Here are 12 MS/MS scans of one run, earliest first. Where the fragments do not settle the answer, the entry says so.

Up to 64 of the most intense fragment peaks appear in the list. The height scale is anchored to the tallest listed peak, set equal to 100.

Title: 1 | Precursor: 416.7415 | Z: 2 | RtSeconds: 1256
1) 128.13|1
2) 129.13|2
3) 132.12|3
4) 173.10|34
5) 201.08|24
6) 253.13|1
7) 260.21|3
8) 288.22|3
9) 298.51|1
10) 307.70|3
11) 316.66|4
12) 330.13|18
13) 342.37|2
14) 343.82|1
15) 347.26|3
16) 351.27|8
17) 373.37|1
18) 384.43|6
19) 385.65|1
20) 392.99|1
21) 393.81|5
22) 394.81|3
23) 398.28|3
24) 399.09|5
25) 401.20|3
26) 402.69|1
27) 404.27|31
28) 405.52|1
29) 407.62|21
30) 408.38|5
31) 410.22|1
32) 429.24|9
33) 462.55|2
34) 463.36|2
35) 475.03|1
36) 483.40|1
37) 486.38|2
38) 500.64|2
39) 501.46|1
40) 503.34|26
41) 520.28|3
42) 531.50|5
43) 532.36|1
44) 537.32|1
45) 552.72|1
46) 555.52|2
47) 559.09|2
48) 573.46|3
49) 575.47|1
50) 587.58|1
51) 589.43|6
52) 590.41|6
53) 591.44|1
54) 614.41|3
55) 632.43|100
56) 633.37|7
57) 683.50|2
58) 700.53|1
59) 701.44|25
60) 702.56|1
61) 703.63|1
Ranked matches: {"SIEVGSKL": "99%"}
Elemental formula: C36H65N9O13 | Share of listed intensity explained: 77% | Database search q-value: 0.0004 | Protein's organism: Bacillus subtilis
Interpreted peaks: 632.43 (y6); 173.10 (a2); 404.27 (y4); 503.34 (y5); 701.44 (b7); 201.08 (b2); 407.62 (precursor-H2O^2); 330.13 (b3); 429.24 (b4); 351.27 (b7^2); 633.37 (y6 13C); 316.66 (y6^2); 573.46 (b6); 132.12 (y1); 614.41 (y6-H2O); 260.21 (y2); 347.26 (y3); 702.56 (b7 13C)

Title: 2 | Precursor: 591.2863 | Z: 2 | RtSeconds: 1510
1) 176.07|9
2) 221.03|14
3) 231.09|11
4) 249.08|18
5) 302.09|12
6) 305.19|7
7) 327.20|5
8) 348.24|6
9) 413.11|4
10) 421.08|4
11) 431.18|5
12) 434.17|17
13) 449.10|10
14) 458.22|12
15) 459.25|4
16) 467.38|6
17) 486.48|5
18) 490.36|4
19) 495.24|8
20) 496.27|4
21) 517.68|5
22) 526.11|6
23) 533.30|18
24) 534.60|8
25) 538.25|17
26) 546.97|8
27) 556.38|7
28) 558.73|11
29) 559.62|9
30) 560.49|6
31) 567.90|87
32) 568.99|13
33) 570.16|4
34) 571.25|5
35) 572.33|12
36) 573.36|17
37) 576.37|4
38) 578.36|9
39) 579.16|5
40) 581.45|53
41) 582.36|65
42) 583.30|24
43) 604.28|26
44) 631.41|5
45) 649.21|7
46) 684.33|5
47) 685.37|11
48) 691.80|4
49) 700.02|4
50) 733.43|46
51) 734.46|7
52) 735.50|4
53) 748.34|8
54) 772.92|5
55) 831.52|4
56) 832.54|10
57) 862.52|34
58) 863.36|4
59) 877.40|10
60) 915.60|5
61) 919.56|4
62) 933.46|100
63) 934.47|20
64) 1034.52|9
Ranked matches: {"FTAEEAVESAK": "99%"}
Elemental formula: C51H80N12O20 | Share of listed intensity explained: 54% | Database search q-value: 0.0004 | Protein's organism: Bacillus subtilis
Interpreted peaks: 933.46 (y9); 582.36 (precursor-H2O^2); 733.43 (y7); 862.52 (y8); 604.28 (y6); 934.47 (y9 13C); 533.30 (y5); 249.08 (b2); 434.17 (y4); 221.03 (a2); 458.22 (y9-H2O^2); 302.09 (b3-H2O); 231.09 (b2-H2O); 449.10 (b4); 877.40 (b8); 1034.52 (y10); 578.36 (b5); 748.34 (b7); 734.46 (y7 13C); 305.19 (y3); 649.21 (b6); 467.38 (y9^2); 631.41 (b6-H2O); 431.18 (b4-H2O); 863.36 (y8 13C)

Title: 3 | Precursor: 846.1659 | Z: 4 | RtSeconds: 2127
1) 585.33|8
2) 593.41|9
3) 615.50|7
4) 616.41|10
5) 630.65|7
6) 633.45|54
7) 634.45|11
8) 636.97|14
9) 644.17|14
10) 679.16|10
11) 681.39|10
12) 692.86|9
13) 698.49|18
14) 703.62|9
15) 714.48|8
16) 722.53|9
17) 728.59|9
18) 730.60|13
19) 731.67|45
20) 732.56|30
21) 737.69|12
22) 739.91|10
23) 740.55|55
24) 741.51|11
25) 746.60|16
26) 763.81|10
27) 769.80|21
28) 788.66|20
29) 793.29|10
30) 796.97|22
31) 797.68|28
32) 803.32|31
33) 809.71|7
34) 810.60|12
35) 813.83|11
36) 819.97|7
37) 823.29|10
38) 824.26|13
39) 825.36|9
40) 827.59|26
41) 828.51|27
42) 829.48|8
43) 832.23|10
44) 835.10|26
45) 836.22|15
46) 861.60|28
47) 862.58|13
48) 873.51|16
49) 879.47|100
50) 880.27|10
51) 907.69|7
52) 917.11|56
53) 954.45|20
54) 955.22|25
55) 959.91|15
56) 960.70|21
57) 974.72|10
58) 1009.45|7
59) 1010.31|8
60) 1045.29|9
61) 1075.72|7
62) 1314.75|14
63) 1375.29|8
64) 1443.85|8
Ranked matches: {"REEPQQQNTVSRHTSQ[Deamidated]PADDTLDIPTFLR isolated at M+1": "40%", "REEPQ[Deamidated]QQNTVSRHTSQPADDTLDIPTFLR isolated at M+1": "30%", "something unlisted": "30%"}
Interpreted peaks (best match): 879.47 (b23^3 or b7-NH3); 917.11 (b24^3); 740.55 (a6); 633.45 (y5); 803.32 (b21^3); 861.60 (y7); 954.45 (b16^2); 746.60 (y6); 636.97 (b16^3); 862.58 (y7 13C); 737.69 (y13^2); 634.45 (y5 13C); 974.72 (y8); 616.41 (y5-NH3); 1010.31 (b8); 1075.72 (y9); 615.50 (y5-H2O)

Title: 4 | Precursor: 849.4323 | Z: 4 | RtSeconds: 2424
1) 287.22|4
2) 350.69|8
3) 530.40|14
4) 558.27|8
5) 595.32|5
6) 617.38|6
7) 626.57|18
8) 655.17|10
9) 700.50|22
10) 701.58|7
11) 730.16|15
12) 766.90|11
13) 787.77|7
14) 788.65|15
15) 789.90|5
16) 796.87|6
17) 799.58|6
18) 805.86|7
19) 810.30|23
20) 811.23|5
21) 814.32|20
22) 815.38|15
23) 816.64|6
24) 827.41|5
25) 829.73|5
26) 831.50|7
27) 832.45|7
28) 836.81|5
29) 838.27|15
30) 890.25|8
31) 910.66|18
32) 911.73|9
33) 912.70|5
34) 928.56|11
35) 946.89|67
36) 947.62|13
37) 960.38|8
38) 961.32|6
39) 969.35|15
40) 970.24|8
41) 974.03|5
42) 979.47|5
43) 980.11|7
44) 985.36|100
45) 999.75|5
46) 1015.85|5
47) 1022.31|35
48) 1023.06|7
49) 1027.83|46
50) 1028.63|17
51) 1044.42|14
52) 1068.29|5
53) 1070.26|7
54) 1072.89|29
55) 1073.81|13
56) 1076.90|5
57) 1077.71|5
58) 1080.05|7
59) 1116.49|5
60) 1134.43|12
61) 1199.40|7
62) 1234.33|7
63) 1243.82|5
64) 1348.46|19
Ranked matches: {"TGGVQN[Deamidated]GITRHEGPAVVFDSQDEALDGIINRK": "75%", "TGGVQ[Deamidated]NGITRHEGPAVVFDSQDEALDGIINRK": "10%"}
The peaks do not settle the modification site.
Protein's organism: Bacillus subtilis
Interpreted peaks (best match): 985.36 (b10); 946.89 (y26^3); 1027.83 (y28^3); 1072.89 (y20^2); 700.50 (y6); 1348.46 (b26^2); 910.66 (y16^2); 626.57 (b12^2); 730.16 (y13^2 or b15-H2O^2); 838.27 (b17^2); 788.65 (b16^2); 969.35 (b19^2); 1044.42 (y19^2); 530.40 (y4); 1134.43 (b22^2); 928.56 (y8); 655.17 (b13^2); 350.69 (y6^2); 558.27 (b6); 701.58 (y6 13C); 1234.33 (b24^2); 999.75 (y9); 1243.82 (y11); 287.22 (a4)

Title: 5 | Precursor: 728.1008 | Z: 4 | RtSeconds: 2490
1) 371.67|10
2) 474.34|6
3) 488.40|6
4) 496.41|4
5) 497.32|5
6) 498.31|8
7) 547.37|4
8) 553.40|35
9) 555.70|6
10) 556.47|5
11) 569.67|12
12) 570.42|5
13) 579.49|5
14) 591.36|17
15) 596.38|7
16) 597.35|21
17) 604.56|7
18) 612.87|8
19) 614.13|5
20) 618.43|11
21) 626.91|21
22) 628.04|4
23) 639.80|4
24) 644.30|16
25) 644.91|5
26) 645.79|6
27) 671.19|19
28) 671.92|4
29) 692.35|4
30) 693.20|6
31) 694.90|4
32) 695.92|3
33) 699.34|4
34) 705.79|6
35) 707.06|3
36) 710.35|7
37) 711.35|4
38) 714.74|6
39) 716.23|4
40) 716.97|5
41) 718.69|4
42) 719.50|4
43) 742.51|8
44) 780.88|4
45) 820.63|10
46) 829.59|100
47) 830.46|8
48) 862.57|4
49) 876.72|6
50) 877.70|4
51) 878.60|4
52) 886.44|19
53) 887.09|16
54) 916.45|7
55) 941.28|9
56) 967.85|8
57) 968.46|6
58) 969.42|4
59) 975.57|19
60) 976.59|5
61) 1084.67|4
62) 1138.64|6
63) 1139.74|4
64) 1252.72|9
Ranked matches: {"VARFIC[Carbamidomethyl]DIYNPDGTPFEGDPRN[Deamidated]NLK": "20%", "VARFIC[Carbamidomethyl]DIYNPDGTPFEGDPRNN[Deamidated]LK": "20%", "something unlisted": "60%"}
The peaks do not settle the modification site.
Interpreted peaks (best match): 829.59 (y15^2); 553.40 (y15^3); 626.91 (b10^2); 975.57 (b8); 886.44 (y16^2); 591.36 (y16^3); 644.30 (y11^2); 569.67 (b9^2 or b5-H2O); 371.67 (y6^2); 820.63 (y15-H2O^2); 1252.72 (b10); 742.51 (y6); 474.34 (b4); 1138.64 (b9); 976.59 (b8 13C); 694.90 (y12^2); 862.57 (b7); 1139.74 (b9 13C); 1084.67 (b19^2)

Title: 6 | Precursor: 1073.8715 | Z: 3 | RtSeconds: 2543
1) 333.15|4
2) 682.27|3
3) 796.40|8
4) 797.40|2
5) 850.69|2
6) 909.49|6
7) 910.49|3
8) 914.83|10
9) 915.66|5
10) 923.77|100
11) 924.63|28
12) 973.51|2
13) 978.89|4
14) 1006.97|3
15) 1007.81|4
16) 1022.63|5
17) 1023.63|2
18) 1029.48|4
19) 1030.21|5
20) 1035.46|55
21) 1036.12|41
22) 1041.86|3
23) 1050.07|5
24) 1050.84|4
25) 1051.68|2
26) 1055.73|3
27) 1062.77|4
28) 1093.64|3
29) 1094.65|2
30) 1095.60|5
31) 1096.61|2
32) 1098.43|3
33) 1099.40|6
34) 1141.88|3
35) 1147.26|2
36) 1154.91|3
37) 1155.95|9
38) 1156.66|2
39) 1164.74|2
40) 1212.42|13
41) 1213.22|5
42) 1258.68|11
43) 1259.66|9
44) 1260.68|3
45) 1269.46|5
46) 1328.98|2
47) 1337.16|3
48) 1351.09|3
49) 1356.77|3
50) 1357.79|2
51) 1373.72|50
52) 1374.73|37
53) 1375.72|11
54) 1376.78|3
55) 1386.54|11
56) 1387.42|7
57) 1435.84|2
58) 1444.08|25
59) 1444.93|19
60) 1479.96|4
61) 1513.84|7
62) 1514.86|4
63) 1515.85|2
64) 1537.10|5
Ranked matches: {"DGIPGRVATVEYDPNRSAN[Deamidated]IALINYADGEK": "35%", "DGIPGRVATVEYDPN[Deamidated]RSANIALINYADGEK": "30%", "DGIPGRVATVEYDPNR[Deamidated]SANIALINYADGEK": "5%", "DGIPGRVATVEYDPNRSANIALIN[Deamidated]YADGEK": "5%", "something unlisted": "25%"}
The peaks do not settle the modification site.
Interpreted peaks (best match): 923.77 (y17^2); 1035.46 (y29^3); 1373.72 (b13); 1374.73 (b13 13C); 1444.08 (b27^2); 1212.42 (b23^2); 1386.54 (b26^2); 1258.68 (b12); 914.83 (b17^2); 1155.95 (b22^2); 1259.66 (b12 13C); 796.40 (y7); 909.49 (y8); 1095.60 (b11); 1022.63 (y9); 333.15 (y3); 1093.64 (y10); 682.27 (y6); 910.49 (y8 13C); 1356.77 (b13-NH3); 1096.61 (b11 13C); 1023.63 (y9 13C); 1094.65 (y10 13C); 1357.79 (b13-NH3 13C); 797.40 (y7 13C)

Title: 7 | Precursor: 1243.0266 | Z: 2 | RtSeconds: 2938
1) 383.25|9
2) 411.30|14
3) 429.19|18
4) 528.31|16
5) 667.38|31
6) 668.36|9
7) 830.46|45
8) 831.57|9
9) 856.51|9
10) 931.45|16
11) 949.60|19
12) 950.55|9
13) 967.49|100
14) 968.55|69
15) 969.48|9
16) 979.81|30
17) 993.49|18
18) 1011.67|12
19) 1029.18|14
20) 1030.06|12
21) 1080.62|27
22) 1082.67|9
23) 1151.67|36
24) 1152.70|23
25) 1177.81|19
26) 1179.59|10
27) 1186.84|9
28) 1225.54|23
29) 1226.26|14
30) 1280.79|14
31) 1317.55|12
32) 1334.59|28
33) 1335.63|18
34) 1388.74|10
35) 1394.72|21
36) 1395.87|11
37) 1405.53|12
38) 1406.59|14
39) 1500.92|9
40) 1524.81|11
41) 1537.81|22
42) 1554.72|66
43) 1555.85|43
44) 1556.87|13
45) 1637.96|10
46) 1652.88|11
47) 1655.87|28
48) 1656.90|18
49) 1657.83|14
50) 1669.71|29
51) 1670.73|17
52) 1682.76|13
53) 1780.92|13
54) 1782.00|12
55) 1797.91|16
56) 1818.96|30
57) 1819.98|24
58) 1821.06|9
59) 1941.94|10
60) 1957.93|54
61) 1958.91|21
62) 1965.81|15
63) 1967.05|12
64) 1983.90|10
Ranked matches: {"[Delta:H(2)C(2)]-MGTIVC[Carbamidomethyl]QDC[Carbamidomethyl]NEAIHYFEDEK": "65%", "something unlisted": "35%"}
Interpreted peaks: 967.49 (y7); 968.55 (y7 13C); 1554.72 (y12); 1957.93 (y15); 830.46 (y6); 1555.85 (y12 13C); 1151.67 (y9); 667.38 (y5); 1818.96 (b15); 1669.71 (y13); 1655.87 (b14); 1334.59 (b11); 1080.62 (y8); 1819.98 (b15 13C); 1152.70 (y9 13C); 1394.72 (y11); 1958.91 (y15 13C); 1335.63 (b11 13C); 429.19 (b4); 1656.90 (b14 13C); 1670.73 (y13 13C); 1797.91 (y14); 528.31 (b5); 931.45 (b8); 1965.81 (b16); 1029.18 (y16^2); 1280.79 (y10); 411.30 (b4-H2O); 1406.59 (b12 13C); 1317.55 (b11-NH3); 1405.53 (b12); 1395.87 (y11 13C); 668.36 (y5 13C); 831.57 (y6 13C)

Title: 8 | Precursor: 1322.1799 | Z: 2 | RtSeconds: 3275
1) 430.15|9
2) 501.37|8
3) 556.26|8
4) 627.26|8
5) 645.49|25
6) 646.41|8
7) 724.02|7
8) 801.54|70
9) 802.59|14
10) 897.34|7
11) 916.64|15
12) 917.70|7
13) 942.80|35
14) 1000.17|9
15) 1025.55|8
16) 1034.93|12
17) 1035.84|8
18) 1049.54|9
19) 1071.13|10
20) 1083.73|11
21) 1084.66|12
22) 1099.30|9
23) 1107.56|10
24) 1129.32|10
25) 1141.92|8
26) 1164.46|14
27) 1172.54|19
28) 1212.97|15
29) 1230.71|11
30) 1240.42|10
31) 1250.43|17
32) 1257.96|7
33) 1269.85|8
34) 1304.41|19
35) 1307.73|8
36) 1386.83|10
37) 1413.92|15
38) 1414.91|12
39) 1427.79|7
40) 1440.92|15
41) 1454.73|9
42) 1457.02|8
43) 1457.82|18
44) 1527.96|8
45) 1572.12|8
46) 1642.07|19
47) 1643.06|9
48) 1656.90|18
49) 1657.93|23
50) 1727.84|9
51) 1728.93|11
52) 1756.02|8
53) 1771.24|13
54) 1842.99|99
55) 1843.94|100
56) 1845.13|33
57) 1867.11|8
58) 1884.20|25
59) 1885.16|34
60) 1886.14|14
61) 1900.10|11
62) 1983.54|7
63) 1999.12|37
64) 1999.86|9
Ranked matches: {"SGGVSSVADLEALARNEADGVSGAIIGK": "99%"}
Elemental formula: C110H187N33O42 | Share of listed intensity explained: 68% | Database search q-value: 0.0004 | Protein's organism: Bacillus subtilis
Interpreted peaks: 1843.94 (b19 13C); 1842.99 (b19); 801.54 (y9); 1999.12 (y20); 942.80 (y19^2); 1885.16 (y19 13C); 1884.20 (y19); 645.49 (b8 or y7); 1657.93 (b17 13C); 1642.07 (y17); 1172.54 (y24^2); 1457.82 (y15); 1656.90 (b17); 1250.43 (y26^2); 1413.92 (b15); 1440.92 (y15-NH3); 916.64 (y10); 802.59 (y9 13C); 1414.91 (b15 13C); 1728.93 (b18 13C); 1230.71 (y13); 1900.10 (b20); 1386.83 (y14); 1000.17 (y20^2 or b21^2); 1727.84 (b18); 1643.06 (y17 13C); 556.26 (b7-H2O); 501.37 (y5); 1269.85 (y27-H2O^2); 1527.96 (b16); 1867.11 (y19-NH3); 917.70 (y10 13C)

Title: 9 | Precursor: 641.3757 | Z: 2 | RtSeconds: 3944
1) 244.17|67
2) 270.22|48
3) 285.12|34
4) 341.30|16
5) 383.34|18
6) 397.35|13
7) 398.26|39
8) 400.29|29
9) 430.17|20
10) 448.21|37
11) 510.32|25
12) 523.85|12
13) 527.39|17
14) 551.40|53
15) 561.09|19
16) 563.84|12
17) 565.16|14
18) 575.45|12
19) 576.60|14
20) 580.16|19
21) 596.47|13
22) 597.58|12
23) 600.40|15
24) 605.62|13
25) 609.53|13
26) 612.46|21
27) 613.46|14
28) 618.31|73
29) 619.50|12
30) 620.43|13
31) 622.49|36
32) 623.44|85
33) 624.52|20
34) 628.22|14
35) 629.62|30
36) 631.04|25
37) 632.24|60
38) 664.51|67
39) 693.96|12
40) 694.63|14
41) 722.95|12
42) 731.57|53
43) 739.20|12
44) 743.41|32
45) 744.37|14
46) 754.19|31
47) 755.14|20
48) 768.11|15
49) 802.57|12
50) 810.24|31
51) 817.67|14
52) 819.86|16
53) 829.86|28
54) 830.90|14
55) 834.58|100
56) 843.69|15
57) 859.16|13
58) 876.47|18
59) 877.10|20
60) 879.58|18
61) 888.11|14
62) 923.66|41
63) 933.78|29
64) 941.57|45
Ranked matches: {"LNIPIIGIVDTN": "99%"}
Elemental formula: C58H100N14O18 | Share of listed intensity explained: 32% | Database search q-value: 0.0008 | Protein's organism: Bacillus subtilis
Interpreted peaks: 834.58 (b8); 618.31 (y6); 664.51 (b6); 632.24 (precursor-H2O^2); 731.57 (y7); 551.40 (b5); 941.57 (y9); 448.21 (y4); 933.78 (b9); 341.30 (b3); 619.50 (y6 13C)

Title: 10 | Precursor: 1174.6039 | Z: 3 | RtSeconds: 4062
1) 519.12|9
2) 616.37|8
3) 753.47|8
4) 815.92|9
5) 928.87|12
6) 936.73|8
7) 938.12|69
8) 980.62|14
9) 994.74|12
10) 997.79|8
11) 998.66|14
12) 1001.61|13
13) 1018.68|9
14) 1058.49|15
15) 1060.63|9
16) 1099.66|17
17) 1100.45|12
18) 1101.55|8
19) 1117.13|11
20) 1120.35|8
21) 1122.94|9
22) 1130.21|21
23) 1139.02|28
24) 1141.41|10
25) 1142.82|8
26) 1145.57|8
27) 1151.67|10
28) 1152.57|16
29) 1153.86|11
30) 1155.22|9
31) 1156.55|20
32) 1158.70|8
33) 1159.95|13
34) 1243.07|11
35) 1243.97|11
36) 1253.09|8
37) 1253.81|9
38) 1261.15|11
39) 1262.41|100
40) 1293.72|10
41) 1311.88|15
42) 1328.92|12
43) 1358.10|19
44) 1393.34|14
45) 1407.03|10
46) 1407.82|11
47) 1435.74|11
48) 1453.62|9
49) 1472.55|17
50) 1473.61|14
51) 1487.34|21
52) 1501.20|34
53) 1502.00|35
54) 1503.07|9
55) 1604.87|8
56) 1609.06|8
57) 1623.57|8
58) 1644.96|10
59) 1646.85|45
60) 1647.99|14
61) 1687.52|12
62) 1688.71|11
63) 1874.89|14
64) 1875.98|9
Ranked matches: {"ITVSN[Deamidated]GVLNVPN[Deamidated]NPIIPFIEGDGTGPDIWNAASK": "50%", "ITVSNGVLN[Deamidated]VPN[Deamidated]NPIIPFIEGDGTGPDIWNAASK": "10%", "ITVSNGVLN[Deamidated]VPNNPIIPFIEGDGTGPDIWNAASK isolated at M+1": "10%", "ITVSN[Deamidated]GVLNVPNN[Deamidated]PIIPFIEGDGTGPDIWNAASK": "10%", "something unlisted": "20%"}
Interpreted peaks (best match): 1262.41 (y24^2); 938.12 (y18^2); 1156.55 (y22^2); 1099.66 (y21^2); 1058.49 (y10); 998.66 (b10); 980.62 (b10-H2O); 1874.89 (y18); 1001.61 (y9); 994.74 (y19^2); 1153.86 (b22^2); 1261.15 (b25^2); 1644.96 (b32^2); 1253.81 (y24-H2O^2); 1875.98 (y18 13C); 1604.87 (y31^2)

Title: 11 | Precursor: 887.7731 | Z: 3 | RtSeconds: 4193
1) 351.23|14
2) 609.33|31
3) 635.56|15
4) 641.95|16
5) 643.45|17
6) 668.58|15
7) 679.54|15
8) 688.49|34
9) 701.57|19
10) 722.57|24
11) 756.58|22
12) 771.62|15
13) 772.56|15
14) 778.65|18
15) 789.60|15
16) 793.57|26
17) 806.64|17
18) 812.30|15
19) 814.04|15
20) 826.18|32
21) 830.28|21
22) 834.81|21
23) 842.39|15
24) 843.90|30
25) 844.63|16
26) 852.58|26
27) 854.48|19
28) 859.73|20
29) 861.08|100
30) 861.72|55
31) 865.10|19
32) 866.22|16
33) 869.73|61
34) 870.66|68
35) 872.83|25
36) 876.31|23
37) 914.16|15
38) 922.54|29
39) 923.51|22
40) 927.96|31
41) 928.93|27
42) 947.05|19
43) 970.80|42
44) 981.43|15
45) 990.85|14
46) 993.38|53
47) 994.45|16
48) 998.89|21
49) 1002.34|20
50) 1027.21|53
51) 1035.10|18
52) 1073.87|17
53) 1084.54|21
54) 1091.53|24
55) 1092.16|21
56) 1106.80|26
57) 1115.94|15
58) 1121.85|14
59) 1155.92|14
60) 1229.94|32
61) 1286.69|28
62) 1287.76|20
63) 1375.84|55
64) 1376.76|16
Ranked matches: unknown

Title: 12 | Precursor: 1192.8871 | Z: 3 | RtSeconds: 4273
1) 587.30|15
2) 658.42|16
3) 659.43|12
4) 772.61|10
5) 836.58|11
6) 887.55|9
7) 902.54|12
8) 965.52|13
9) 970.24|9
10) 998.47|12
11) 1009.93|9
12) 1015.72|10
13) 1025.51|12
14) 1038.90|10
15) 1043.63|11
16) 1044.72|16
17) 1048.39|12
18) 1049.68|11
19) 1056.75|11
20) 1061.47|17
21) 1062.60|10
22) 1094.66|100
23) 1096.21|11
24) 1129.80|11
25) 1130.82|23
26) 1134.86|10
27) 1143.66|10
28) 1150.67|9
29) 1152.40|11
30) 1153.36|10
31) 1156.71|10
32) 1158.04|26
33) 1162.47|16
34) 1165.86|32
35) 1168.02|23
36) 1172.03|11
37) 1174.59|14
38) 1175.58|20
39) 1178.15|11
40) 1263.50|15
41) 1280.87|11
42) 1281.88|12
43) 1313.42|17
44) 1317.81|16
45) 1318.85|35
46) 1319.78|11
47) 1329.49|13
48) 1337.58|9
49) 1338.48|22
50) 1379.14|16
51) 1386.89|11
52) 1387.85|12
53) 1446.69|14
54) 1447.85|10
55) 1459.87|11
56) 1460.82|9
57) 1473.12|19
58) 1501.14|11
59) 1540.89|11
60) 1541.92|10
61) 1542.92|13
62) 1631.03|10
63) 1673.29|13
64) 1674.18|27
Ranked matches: {"MSDLLQDVNQQ[Deamidated]LDQ[Deamidated]TANTLESTDQDIANQIRG": "10%", "MSDLLQDVNQ[Deamidated]QLDQ[Deamidated]TANTLESTDQDIANQIRG": "5%", "MSDLLQDVNQQ[Deamidated]LDQTAN[Deamidated]TLESTDQDIANQIRG": "5%", "MSDLLQDVNQ[Deamidated]QLDQTAN[Deamidated]TLESTDQDIANQIRG": "5%", "something unlisted": "75%"}
The peaks do not settle the modification site.
Interpreted peaks (best match): 1130.82 (b20^2); 1338.48 (y24^2); 1317.81 (y12); 658.42 (y6); 587.30 (y5); 1446.69 (y13); 1673.29 (b30^2); 1387.85 (y25^2); 998.47 (b9-H2O); 902.54 (b8); 1096.21 (y20^2); 1447.85 (y13 13C); 1038.90 (y19^2)

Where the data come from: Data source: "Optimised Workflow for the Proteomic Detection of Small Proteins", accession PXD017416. The material is from Bacillus subtilis subsp. subtilis str. 168. Sample conditions: strain: 168 trp+; material: cells (intracellular proteins); extract: Lys-C digest; method: LTQ Orbitrap Elite, CID. Fragmentation | CID. Low-resolution MS/MS; allow 0.5 m/z on fragment masses.